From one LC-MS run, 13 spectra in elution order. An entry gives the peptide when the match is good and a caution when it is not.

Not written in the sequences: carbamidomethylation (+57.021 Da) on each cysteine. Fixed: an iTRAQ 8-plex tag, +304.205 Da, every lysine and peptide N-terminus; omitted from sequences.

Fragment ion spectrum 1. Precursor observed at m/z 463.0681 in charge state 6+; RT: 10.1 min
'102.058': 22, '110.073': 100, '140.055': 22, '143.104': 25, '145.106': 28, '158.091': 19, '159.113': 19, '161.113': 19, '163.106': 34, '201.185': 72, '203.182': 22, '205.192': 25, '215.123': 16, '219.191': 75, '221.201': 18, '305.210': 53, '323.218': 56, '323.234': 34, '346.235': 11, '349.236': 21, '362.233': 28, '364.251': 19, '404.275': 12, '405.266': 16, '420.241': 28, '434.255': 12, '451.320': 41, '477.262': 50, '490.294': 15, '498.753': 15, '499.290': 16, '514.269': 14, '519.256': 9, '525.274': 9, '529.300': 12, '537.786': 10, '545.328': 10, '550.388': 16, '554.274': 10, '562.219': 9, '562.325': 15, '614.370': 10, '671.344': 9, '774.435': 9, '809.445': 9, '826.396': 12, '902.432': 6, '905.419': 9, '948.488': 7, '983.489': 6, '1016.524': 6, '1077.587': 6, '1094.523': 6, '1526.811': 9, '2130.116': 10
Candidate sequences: unassigned
Neutral mass: 2772.365 Da

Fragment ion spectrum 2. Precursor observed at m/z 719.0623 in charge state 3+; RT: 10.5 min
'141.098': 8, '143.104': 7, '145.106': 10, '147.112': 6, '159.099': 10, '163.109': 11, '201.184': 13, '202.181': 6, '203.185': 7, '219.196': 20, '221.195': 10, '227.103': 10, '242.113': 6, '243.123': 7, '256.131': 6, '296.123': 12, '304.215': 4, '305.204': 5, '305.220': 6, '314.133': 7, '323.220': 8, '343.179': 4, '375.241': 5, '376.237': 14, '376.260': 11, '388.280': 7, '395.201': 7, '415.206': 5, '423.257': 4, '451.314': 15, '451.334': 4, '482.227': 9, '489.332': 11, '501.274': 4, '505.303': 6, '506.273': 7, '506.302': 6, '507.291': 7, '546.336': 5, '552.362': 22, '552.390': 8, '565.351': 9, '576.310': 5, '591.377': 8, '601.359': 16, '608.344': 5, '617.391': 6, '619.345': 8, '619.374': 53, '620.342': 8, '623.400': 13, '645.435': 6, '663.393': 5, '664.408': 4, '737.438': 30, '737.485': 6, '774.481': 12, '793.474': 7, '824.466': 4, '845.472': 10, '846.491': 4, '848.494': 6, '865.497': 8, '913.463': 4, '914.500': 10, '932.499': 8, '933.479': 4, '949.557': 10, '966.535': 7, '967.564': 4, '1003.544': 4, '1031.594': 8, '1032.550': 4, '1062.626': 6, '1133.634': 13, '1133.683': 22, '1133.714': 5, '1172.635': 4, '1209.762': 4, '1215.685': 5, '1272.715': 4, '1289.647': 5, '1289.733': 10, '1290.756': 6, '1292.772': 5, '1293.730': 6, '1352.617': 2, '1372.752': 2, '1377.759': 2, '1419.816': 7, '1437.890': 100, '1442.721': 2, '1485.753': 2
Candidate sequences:
- NSIPESVSATQNATK | 99%
Precursor error: -4.2 ppm | Explained intensity: 26% | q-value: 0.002 | Taxon: Arachis hypogaea | Neutral mass: 2154.165 Da
Fragment assignments: 296.123 -> internal-PES-H2O | 314.133 -> internal-PES | 451.314 -> y1 | 552.362 -> y2 | 591.377 -> a3 | 601.359 -> b3-H2O | 619.374 -> b3 | 623.400 -> y3 | 737.438 -> y4 | 845.472 -> b5 | 848.494 -> y5-NH3 | 865.497 -> y5 | 914.500 -> b6-H2O | 932.499 -> b6 | 966.535 -> y6

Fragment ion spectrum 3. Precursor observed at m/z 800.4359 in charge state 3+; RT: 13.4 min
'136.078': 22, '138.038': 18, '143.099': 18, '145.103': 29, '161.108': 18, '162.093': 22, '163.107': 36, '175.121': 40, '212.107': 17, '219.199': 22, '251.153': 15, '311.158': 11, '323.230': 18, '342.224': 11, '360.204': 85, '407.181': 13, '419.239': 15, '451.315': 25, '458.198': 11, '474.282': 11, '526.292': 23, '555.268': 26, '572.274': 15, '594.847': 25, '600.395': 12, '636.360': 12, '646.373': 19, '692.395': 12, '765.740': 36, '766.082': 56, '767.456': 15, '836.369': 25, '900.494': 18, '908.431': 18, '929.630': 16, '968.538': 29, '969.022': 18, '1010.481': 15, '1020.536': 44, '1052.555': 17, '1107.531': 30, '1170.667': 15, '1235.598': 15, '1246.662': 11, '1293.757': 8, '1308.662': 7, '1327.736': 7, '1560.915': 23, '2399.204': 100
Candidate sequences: not identified
Neutral mass: 2398.286 Da

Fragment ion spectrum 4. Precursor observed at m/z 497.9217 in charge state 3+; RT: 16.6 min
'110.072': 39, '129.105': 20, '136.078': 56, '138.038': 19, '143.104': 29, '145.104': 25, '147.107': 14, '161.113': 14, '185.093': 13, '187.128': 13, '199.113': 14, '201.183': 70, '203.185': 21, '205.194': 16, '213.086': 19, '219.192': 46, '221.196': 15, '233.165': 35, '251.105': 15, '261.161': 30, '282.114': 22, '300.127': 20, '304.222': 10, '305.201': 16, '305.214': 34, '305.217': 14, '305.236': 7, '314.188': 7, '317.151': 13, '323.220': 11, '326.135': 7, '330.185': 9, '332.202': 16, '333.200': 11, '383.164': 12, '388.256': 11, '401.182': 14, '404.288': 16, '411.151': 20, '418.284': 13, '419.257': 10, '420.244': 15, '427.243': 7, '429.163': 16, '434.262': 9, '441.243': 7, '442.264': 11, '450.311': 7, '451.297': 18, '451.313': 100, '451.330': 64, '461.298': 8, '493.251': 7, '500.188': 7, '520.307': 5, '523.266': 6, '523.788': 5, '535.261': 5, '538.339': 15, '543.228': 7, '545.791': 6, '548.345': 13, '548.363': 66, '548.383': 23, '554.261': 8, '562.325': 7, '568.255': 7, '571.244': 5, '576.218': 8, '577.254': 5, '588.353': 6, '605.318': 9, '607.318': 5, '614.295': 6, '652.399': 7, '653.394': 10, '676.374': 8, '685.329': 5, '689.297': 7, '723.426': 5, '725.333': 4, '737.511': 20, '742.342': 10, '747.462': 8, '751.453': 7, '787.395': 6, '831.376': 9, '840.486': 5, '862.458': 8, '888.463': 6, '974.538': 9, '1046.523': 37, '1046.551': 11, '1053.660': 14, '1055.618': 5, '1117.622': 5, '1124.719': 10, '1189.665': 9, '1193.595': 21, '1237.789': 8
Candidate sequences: no reliable match
Neutral mass: 1490.743 Da

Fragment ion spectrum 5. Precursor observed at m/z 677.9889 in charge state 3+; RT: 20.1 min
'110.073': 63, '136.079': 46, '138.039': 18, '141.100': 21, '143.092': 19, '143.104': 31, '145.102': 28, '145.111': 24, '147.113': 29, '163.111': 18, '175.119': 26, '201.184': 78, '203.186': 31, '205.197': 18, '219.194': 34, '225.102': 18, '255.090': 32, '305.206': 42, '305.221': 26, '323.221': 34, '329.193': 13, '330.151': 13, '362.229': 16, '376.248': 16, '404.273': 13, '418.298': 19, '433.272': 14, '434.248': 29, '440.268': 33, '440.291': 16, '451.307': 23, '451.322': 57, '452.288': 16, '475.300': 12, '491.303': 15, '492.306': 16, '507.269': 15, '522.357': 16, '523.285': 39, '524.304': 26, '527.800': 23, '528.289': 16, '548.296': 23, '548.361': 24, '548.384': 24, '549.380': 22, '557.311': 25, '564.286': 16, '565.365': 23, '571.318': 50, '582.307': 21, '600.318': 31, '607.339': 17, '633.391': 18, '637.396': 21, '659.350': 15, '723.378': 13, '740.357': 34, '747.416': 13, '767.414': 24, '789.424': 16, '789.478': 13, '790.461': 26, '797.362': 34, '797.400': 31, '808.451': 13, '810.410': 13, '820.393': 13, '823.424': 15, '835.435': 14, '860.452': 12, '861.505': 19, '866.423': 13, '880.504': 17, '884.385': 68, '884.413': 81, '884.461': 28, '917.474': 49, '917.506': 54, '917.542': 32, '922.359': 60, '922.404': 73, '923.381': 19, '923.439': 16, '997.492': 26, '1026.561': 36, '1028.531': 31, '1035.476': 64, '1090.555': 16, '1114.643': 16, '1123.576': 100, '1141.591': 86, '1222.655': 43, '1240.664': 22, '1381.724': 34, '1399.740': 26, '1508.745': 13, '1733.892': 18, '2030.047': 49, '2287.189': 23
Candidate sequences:
- EEDEDLISGSEYVSR | 85%
Precursor error: -6.8 ppm | Explained intensity: 8% | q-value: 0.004 | Neutral mass: 2030.945 Da
Fragment assignments: 175.119 -> y1 | 740.357 -> y6 | 884.413 -> y8 | 997.492 -> y9 | 1035.476 -> b6

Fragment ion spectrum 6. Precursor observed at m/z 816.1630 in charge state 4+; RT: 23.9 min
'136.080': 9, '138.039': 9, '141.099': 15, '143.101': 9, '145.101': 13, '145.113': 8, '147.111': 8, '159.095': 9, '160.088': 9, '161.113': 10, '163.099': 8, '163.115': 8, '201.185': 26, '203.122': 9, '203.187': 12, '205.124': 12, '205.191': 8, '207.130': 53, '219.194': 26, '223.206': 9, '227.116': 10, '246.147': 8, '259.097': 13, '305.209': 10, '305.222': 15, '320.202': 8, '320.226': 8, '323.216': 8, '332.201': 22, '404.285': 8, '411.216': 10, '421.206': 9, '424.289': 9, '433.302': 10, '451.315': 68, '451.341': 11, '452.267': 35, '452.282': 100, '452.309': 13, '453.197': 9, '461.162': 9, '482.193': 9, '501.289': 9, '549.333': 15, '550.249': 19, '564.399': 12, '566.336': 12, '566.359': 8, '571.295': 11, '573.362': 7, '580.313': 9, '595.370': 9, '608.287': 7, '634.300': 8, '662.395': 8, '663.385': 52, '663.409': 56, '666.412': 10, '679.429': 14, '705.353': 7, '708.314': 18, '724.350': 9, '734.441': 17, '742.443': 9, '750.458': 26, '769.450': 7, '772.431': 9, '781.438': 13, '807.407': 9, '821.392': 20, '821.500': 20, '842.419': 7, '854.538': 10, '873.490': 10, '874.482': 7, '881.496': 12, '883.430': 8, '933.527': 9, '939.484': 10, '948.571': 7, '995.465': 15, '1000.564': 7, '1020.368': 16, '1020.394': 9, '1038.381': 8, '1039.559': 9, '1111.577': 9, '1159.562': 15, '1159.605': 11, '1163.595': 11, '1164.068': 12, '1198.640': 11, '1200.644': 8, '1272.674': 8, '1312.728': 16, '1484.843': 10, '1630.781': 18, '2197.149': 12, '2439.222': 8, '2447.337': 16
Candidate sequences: no reliable match
Neutral mass: 3260.623 Da

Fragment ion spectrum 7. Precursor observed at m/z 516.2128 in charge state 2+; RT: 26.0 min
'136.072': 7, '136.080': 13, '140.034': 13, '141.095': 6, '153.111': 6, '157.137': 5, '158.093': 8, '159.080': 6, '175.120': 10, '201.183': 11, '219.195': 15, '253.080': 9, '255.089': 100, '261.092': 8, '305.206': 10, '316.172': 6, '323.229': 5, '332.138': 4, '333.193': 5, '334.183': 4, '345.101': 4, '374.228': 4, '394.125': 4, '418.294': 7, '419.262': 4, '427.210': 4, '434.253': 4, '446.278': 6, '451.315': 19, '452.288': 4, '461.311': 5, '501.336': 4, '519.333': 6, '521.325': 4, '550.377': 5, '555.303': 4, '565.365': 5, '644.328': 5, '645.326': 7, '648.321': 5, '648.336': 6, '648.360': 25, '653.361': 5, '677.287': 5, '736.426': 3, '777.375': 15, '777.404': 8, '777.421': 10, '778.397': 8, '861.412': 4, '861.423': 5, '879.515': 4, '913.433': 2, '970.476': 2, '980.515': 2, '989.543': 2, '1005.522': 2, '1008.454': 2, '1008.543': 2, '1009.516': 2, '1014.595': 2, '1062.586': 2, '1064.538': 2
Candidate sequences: no confident match
Neutral mass: 1030.411 Da

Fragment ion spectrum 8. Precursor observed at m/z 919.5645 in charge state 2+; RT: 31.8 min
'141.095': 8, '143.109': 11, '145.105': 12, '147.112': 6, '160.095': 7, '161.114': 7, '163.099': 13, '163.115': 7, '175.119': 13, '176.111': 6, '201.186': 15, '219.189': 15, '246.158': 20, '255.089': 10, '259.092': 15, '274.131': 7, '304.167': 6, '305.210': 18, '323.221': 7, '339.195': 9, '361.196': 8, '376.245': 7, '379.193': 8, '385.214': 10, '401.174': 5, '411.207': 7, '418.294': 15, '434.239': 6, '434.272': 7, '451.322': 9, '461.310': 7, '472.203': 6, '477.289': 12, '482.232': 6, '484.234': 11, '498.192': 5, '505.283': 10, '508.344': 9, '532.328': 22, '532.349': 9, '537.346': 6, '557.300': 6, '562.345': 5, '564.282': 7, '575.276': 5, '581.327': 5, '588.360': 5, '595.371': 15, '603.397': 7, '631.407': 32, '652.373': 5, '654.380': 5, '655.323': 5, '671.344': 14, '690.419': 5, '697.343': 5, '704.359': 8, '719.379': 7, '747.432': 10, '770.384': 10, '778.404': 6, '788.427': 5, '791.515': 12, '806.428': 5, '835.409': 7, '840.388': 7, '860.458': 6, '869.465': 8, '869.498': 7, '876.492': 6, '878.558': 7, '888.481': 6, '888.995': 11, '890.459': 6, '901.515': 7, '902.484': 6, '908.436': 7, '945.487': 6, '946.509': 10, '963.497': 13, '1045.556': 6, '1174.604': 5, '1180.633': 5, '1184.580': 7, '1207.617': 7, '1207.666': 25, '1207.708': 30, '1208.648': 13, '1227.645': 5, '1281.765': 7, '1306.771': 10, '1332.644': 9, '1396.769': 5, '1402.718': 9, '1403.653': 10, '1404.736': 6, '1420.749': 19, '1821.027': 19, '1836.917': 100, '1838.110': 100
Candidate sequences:
- LNVPLQVVNPVDAR | 80%
Neutral mass: 1837.114 Da
Fragment assignments: 175.119 -> y1 | 246.158 -> y2 | 305.210 -> tag ion | 418.294 -> b1 | 532.349 -> b2 | 557.300 -> y5 | 631.407 -> b3 | 671.344 -> y6 | 869.498 -> y8 | 1207.666 -> y11 | 1281.765 -> b9 | 1306.771 -> y12

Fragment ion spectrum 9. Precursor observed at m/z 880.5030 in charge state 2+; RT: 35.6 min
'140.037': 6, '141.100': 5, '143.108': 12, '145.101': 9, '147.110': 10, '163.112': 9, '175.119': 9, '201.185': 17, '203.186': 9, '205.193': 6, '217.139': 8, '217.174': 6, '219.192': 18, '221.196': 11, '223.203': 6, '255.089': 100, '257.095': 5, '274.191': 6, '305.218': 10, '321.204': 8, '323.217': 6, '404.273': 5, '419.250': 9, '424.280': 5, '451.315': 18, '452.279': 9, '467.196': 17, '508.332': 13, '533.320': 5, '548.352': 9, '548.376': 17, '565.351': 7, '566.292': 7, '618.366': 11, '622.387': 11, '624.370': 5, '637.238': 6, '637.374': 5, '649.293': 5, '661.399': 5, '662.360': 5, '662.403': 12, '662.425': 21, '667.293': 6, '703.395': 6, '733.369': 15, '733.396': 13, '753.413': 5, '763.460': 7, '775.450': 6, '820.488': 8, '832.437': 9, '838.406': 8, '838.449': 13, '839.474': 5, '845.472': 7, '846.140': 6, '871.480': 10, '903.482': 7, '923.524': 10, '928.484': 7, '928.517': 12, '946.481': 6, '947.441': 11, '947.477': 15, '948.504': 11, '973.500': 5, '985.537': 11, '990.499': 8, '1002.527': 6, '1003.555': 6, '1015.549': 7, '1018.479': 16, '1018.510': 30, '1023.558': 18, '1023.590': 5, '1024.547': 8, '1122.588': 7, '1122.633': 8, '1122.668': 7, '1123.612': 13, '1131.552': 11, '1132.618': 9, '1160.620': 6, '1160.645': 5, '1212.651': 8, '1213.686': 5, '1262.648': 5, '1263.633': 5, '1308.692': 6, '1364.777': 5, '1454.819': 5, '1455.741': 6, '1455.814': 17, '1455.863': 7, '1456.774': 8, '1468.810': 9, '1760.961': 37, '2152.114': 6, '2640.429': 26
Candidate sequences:
- FGLTDFINPK | 90%
Precursor error: -12.2 ppm | Explained intensity: 11% | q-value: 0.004 | Taxon: Arachis hypogaea | Neutral mass: 1758.991 Da
Fragment assignments: 424.280 -> a1 | 451.315 -> y1 | 452.279 -> b1 | 548.376 -> y2 | 622.387 -> b3 | 662.425 -> y3 | 838.449 -> b5 | 985.537 -> b6 | 1212.651 -> b8

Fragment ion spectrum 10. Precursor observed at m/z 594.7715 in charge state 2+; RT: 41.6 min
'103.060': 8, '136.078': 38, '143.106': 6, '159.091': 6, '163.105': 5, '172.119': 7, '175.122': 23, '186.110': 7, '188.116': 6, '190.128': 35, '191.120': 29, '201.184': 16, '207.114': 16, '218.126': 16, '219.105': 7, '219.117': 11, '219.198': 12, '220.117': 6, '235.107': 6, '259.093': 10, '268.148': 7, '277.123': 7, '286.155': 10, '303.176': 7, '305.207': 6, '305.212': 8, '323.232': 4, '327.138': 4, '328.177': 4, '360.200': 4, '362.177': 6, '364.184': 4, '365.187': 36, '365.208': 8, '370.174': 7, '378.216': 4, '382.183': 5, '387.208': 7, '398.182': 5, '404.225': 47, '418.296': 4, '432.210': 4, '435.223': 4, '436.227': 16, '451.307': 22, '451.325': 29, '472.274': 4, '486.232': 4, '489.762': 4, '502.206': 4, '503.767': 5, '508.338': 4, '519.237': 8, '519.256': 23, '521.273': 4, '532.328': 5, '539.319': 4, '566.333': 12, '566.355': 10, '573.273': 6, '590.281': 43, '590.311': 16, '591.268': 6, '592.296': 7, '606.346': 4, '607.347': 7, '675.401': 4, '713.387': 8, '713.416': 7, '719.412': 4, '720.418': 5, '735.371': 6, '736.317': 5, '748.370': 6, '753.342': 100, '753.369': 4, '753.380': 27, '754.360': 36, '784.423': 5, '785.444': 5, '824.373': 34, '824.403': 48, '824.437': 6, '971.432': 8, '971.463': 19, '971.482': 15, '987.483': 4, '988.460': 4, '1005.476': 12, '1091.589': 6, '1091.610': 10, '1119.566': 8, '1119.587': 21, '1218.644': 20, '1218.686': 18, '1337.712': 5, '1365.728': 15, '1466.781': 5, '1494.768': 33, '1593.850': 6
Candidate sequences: no confident match
Neutral mass: 1187.528 Da

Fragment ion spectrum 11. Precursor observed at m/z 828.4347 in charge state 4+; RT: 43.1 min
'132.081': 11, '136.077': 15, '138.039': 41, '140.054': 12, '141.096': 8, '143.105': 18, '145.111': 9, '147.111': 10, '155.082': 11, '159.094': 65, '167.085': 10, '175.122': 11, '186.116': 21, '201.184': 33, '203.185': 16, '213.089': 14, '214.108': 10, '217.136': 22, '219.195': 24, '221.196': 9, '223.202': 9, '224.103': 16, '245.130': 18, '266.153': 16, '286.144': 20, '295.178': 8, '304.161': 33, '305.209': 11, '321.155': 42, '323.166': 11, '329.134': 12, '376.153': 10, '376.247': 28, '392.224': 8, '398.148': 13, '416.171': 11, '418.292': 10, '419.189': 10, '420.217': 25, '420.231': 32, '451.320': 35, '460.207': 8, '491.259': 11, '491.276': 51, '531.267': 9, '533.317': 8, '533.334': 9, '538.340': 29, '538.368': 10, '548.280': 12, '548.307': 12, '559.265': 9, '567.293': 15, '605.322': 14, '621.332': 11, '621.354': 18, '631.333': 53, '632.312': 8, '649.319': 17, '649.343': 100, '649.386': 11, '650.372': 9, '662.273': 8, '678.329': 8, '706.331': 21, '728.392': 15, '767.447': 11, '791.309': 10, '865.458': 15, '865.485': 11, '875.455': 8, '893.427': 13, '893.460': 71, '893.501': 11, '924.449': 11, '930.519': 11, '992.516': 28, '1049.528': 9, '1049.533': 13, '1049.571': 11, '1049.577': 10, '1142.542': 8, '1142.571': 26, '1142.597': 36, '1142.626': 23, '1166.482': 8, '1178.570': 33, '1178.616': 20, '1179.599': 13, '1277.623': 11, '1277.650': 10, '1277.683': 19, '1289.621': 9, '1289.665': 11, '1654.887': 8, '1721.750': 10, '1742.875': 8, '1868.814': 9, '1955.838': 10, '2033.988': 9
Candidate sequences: no peptide assigned
Neutral mass: 3309.710 Da

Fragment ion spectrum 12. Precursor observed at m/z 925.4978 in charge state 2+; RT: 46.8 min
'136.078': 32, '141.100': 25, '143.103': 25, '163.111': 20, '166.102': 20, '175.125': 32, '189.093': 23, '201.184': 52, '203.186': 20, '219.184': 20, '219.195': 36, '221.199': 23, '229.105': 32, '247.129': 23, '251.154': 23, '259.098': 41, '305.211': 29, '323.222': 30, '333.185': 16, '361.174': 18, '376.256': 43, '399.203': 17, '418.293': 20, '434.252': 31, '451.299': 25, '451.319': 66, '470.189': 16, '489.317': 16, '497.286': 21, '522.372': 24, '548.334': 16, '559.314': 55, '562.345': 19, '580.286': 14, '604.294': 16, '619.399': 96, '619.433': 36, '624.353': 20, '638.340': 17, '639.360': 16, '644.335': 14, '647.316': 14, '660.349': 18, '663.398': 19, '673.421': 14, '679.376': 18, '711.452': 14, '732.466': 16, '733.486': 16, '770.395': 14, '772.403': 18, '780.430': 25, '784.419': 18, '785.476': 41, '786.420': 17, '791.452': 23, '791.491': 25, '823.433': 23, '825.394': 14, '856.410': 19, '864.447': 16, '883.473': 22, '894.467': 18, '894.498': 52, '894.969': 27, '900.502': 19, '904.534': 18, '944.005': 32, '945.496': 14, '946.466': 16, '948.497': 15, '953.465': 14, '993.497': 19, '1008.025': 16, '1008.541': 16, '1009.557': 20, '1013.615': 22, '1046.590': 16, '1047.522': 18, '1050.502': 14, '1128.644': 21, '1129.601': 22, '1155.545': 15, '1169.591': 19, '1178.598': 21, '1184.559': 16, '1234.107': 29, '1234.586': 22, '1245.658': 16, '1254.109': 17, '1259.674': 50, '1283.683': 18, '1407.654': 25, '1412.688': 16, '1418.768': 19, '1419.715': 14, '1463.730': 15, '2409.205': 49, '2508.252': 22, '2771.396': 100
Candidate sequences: not identified
Neutral mass: 1848.981 Da

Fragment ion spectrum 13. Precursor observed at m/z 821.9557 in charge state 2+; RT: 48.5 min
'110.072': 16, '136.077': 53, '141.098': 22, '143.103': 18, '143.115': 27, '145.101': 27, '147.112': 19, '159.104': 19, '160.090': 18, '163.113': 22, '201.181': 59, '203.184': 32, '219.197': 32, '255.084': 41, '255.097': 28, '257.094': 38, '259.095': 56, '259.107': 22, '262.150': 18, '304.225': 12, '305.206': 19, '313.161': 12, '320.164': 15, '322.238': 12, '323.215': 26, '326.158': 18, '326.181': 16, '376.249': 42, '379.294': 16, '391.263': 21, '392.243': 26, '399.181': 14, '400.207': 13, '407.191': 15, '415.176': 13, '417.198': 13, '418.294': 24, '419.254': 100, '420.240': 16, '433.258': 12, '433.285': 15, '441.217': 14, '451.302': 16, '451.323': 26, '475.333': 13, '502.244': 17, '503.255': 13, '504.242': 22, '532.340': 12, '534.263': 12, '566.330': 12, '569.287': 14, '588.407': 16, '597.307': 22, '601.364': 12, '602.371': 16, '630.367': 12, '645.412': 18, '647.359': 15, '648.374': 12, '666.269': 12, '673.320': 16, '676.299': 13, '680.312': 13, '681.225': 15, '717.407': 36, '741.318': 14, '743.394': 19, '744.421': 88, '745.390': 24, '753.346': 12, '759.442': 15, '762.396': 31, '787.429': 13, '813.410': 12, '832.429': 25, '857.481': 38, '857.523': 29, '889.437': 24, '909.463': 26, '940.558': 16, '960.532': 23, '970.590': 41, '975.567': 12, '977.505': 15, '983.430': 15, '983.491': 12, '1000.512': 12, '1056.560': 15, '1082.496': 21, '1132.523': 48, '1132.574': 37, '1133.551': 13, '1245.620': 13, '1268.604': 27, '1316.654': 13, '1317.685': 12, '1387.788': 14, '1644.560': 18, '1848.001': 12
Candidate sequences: no peptide assigned
Neutral mass: 1641.897 Da

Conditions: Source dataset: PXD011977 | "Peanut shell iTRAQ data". Organism: Arachis hypogaea. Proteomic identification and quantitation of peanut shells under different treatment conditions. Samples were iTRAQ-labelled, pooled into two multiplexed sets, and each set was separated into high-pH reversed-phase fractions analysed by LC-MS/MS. The peptides come from proteins digested with trypsin. Acquisition was done on TripleTOF 5600.